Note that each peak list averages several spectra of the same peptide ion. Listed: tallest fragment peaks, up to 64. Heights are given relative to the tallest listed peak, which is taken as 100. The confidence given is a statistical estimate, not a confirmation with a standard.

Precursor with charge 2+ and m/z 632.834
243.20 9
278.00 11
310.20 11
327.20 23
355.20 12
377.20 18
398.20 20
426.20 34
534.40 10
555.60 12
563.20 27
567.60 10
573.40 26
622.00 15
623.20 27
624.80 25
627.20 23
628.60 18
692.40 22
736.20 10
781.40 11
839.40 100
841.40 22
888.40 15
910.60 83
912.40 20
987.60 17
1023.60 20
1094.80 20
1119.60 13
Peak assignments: 278.00 [y2]; 327.20 [a4]; 355.20 [b4]; 377.20 [y3]; 398.20 [a5]; 426.20 [b5]; 563.20 [y5]; 573.40 [b6]; 692.40 [y6]; 839.40 [y7]; 888.40 [b9]; 910.60 [y8]; 987.60 [b10]; 1023.60 [y9]; 1094.80 [y10]
Likeliest peptide: VAALAFEDAVMK (0.99)
Modified residues: none
Elemental formula: C57H93N13O17S
Calculated monoisotopic mass: 1263.6533 Da
Share of listed intensity explained: 65%
Bonds covered: 8 of 11

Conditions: Biological source: Danio rerio. Fragmentation | CID. Low-resolution MS/MS; allow 0.5 m/z on fragment masses.